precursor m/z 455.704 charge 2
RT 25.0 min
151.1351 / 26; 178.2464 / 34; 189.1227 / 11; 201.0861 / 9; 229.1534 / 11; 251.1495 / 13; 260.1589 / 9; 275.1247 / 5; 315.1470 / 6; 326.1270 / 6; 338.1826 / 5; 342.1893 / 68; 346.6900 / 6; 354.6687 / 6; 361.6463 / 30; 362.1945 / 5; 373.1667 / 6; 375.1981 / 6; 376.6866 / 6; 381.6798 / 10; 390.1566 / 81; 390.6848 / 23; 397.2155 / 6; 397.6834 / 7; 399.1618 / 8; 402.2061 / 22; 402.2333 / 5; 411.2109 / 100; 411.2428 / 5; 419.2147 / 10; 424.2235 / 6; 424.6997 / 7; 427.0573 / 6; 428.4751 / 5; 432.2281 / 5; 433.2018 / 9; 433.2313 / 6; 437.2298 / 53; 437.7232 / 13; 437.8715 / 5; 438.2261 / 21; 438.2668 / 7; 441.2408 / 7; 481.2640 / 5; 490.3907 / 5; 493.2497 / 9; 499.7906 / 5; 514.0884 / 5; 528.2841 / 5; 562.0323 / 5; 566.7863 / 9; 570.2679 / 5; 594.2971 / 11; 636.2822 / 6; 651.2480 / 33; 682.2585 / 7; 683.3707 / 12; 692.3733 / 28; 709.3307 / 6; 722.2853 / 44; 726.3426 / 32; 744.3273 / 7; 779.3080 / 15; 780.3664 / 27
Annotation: 189.1227 y2 +GL; 260.1589 y3 +A; 636.2822 y7; 275.1247 b2 +HH; 651.2480 b6; 326.1270 b6++; 722.2853 b7 +A; 361.6463 b7++; 779.3080 b8 +G; 390.1566 b8++
Rank 1: HHMGGMAGL - 0.99
PTMs: none
Formula: C37H59N13O10S2
Monoisotopic mass: 909.3949 Da
Taxon: Homo sapiens
Measured neutral mass: 909.393 Da
Order not fixed by the main ion series: M3-M6

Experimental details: The sample material stems from Homo sapiens. Recorded for this sample: material: CD34-enriched hematopoietic progenitor cells from mobilized blood; clinical group: benign (no hematological malignancy); extract: HLA class I peptides (W6/32 immunoaffinity); method: nano-LC-MS/MS, Orbitrap Fusion Lumos, CID, positive. Digestion enzyme: none used. Fragmentation technique: CID.